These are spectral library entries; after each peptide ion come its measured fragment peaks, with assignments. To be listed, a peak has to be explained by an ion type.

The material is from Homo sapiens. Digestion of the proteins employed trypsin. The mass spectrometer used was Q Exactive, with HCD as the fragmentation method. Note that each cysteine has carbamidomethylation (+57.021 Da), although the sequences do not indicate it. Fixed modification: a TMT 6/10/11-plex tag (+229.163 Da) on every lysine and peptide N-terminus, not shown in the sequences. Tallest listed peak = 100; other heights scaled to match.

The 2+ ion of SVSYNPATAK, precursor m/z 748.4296
(136.076 4) imm(Y)
(230.170 100) tag ion
(289.206 8) a(1)
(317.203 56) b(1)
(376.276 49) y(1)
(388.275 11) a(2)
(416.271 35) b(2)
(447.313 29) y(2)
(475.308 8) a(3)
(503.302 44) b(3)
(548.361 38) y(3)
(619.400 10) y(4)
(638.369 11) a(4)
(666.366 40) b(4)
(716.451 98) y(5)
(780.409 68) b(5)
(830.493 11) y(6)
(877.468 7) b(6)
(948.499 8) b(7)
(1080.591 11) y(8)
(1120.589 8) b(9)
Match probability: 0.99

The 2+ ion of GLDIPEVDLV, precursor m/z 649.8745
(199.108 8) internal PE-CO
(201.123 11) internal LD-CO
(215.102 2) internal VD
(227.103 20) internal PE
(229.118 2) internal LD
(230.170 11) tag ion
(231.170 4) y(2)
(287.192 4) b(1)
(326.171 2) internal DIP
(372.280 1) a(2)
(400.275 5) b(2)
(441.198 15) internal PEVD
(515.303 100) b(3)
(600.392 6) a(4)
(628.387 58) b(4)
(725.443 1) b(5)
(826.486 4) a(6)
(854.483 22) b(6)
(925.554 1) a(7)
(953.552 1) b(7)
(1068.577 13) b(8)
Match probability: 0.99

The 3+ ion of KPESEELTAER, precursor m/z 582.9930
(158.092 8) y(1)-NH3
(173.092 3) internal TA
(175.119 48) y(1)
(199.107 4) internal PE-CO
(227.102 6) internal PE
(230.170 100) tag ion
(294.217 23) b(1) 2+
(314.134 4) internal PES
(407.264 14) b(3) 2+
(450.780 4) b(4) 2+
(459.219 3) y(4)-NH3
(476.245 4) y(4)
(515.301 11) b(5) 2+
(559.435 3) a(1)
(570.815 6) b(6)-H2O 2+
(577.322 3) p-NH3 3+
(579.823 55) b(6) 2+
(587.426 12) b(1)
(589.329 17) y(5)
(636.366 21) b(7) 2+
(677.884 20) b(8)-H2O 2+
(685.307 4) internal PESEEL
(686.890 12) b(8) 2+
(713.406 12) b(9)-H2O 2+
(718.371 12) y(6)
(847.413 6) y(7)
(934.449 18) y(8)
(1063.492 4) y(9)
(1160.541 60) y(10)
Match probability: 0.99

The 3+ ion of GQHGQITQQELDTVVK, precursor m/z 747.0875
(195.087 5) internal HG
(230.114 6) internal TQ
(230.170 87) tag ion
(305.168 7) b(4) 2+
(369.198 100) b(5) 2+
(376.276 71) y(1)
(415.250 30) b(2)
(425.740 15) b(6) 2+
(467.259 53) b(7)-H2O 2+
(475.344 77) y(2)
(476.266 13) b(7) 2+
(531.286 14) b(8)-H2O 2+
(540.292 8) b(8) 2+
(552.309 28) b(3)
(574.409 12) y(3)
(609.329 14) b(4)
(675.460 40) y(4)
(737.388 35) b(5)
(790.486 28) y(5)
(850.473 13) b(6)
(903.567 29) y(6)
Match probability: 0.99